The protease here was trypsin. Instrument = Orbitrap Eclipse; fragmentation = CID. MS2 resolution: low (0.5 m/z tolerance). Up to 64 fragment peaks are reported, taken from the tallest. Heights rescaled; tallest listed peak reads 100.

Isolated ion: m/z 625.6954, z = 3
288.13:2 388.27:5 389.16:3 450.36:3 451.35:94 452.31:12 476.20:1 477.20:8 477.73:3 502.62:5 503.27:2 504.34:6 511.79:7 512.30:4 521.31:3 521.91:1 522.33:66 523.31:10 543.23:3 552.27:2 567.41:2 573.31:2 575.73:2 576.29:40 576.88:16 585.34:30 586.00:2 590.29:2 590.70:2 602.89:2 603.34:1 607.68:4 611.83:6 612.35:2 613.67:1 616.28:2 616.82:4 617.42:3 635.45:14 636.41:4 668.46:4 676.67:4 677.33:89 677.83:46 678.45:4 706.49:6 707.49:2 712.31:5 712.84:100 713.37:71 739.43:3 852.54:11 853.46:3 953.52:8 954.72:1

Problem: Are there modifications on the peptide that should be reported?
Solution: Yes. To be listed: a TMTpro tag on the N-terminus and a TMTpro tag on K12.

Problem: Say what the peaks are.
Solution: {"y1 +K[TMTpro]": 451.35, "y2 +A": 522.33, "y3 +L": 635.45, "y4 +A": 706.49, "b4": 739.43, "b5 +I": 852.54, "b6 +T": 953.52, "b8++ +SE": 585.34, "b10++ +AL": 677.33, "b11++ +A": 712.84, "y2-H2O": 504.34, "y3-H2O": 617.42, "b8-H2O++": 576.29, "b9-H2O++": 611.83, "y1 isotope": 452.31, "y2 isotope": 523.31, "y3 isotope": 636.41, "y4 isotope": 707.49, "b5 isotope": 853.46}

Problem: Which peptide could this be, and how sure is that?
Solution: [TMTpro]-DFTAITSEALAK[TMTpro] (0.99)

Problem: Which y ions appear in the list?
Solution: y1, y2, y3 and y4.